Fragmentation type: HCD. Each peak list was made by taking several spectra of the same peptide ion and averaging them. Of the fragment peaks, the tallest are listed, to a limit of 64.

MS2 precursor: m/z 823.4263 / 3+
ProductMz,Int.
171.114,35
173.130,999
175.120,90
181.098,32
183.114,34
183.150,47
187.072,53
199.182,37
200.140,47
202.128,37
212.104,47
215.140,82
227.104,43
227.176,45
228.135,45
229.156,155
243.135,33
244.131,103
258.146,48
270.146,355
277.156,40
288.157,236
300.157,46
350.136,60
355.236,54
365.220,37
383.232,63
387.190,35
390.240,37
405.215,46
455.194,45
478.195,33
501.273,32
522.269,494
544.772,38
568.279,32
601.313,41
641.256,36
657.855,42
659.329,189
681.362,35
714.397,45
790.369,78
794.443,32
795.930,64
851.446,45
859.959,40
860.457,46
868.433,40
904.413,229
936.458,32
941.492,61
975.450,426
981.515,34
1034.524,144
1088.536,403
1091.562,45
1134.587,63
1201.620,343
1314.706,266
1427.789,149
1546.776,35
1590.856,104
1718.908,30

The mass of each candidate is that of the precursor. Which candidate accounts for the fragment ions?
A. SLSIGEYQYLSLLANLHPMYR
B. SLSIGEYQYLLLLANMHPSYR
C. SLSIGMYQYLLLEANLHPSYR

(B)
b and y ions matched to peaks: 13 for A, 22 for B and 6 for C.

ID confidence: firm
Annotation: 173.130 -> a2; 522.269 -> y4; 975.450 -> y8; 1088.536 -> y9; 270.146 -> b3-H2O; 1201.620 -> y10; 1314.706 -> y11; 288.157 -> b3; 904.413 -> y7; 659.329 -> y5; 1427.789 -> y12; 1034.524 -> y17 2+; 1590.856 -> y13; 175.120 -> y1; 790.369 -> y6; 795.930 -> y13 2+; 383.232 -> b4-H2O; 1134.587 -> y19 2+; 941.492 -> y15 2+; 350.136 -> internal GEY; 187.072 -> internal GE; 258.146 -> internal SIG; 300.157 -> internal IGE; 405.215 -> internal QYL; 860.457 -> y14 2+ isotope; 851.446 -> y14-NH3 2+; 714.397 -> y12 2+; 455.194 -> internal YQY; 227.176 -> internal LL; 657.855 -> y11 2+; 601.313 -> y10 2+; 859.959 -> y14 2+; 277.156 -> internal YL; 544.772 -> y9 2+; 390.240 -> internal YLL; 199.182 -> internal LL-CO; 387.190 -> internal SIGE; 171.114 -> internal IG; 183.114 -> b2-H2O; 478.195 -> internal GEYQ; 568.279 -> internal YQYL; 1718.908 -> y14